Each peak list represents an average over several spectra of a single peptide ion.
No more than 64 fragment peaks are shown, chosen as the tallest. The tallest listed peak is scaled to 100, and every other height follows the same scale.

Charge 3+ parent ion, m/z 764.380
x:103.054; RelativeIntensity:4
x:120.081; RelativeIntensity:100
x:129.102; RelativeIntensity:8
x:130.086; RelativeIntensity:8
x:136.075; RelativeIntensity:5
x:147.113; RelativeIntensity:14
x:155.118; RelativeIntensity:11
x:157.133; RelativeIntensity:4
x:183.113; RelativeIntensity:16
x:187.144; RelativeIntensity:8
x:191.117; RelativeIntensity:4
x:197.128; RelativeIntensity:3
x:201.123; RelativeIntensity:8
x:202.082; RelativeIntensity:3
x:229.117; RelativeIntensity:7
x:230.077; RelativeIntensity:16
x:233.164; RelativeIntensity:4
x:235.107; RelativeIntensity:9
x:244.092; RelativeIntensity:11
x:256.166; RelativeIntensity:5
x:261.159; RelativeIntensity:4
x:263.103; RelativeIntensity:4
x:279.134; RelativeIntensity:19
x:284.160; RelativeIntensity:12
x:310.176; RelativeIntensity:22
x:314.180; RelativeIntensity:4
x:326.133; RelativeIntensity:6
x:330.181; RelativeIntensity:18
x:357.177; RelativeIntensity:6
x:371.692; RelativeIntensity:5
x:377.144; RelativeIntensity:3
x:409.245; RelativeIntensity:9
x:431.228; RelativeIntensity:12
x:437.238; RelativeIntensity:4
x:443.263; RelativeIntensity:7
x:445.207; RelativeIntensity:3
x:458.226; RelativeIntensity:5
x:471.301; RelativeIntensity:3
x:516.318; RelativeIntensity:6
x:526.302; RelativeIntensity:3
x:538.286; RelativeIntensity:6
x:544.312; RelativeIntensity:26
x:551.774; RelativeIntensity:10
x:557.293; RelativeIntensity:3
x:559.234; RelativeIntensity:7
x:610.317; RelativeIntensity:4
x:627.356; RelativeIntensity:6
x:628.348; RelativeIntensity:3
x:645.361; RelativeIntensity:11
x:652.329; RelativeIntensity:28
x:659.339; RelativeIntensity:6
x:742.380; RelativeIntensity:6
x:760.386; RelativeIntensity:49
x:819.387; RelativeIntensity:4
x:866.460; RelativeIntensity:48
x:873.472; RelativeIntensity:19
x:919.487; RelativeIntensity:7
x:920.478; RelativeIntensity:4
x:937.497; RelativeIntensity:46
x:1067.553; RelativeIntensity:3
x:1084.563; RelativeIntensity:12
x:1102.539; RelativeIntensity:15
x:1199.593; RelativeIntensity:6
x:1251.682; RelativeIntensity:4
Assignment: (+57.02)-MTVFITDLNDFATINEVYK
Reliability: 0.50
Close rivals: M(+57.02)TVFITDLNDFATINEVYK (prob. 0.40); MTVFITD(+57.02)LNDFATINEVYK (prob. 0.10)
Fragment annotation (top candidate): 120.081 immonium F | 129.102 y1-H2O | 130.086 y1-NH3 | 136.075 immonium Y | 147.113 y1 | 183.113 int. TV-H2O | 201.123 int. TV | 202.082 int. ND-CO | 229.117 int. DL | 230.077 int. ND | 233.164 int. FI-CO | 235.107 int. DF-CO | 244.092 int. NE | 261.159 int. FI | 263.103 int. DF | 310.176 y2 | 357.177 int. INE | 377.144 int. NDF | 409.245 y3 | 458.226 int. TINE | 538.286 y4 | 652.329 y5 | 866.460 y7 | 919.487 y8-H2O | 920.478 y8-NH3 | 937.497 y8 | 1084.563 y9 | 1199.593 y10

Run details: Taxonomy: Escherichia coli. The method of fragmentation was HCD.